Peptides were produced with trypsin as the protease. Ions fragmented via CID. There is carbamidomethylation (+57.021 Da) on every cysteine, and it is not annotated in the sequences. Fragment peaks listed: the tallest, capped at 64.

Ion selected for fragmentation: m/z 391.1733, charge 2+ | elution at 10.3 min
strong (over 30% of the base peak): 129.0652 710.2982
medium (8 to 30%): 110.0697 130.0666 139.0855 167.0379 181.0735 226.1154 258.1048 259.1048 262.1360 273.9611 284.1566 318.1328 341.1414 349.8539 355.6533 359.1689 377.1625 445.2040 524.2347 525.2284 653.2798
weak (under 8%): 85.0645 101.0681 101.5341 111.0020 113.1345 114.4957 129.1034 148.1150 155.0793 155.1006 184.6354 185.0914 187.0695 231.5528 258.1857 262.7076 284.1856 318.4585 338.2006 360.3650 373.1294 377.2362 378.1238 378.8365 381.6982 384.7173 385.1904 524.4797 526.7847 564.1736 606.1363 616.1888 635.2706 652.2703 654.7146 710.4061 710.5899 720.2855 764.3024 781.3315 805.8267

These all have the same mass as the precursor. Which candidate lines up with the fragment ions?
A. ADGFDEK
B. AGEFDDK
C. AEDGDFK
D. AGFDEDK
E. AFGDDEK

Final answer: B, AGEFDDK.

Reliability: firm, 98%
What each peak is:
- 129.0652: b2
- 129.1034: y1-H2O
- 187.0695: internal GE
- 258.1048: b3
- 262.1360: y2
- 318.1328: y5-H2O++
- 355.6533: y6++
- 377.1625: y3
- 524.2347: y4
- 635.2706: y5-H2O
- 653.2798: y5
- 710.2982: y6
- 781.3315: parent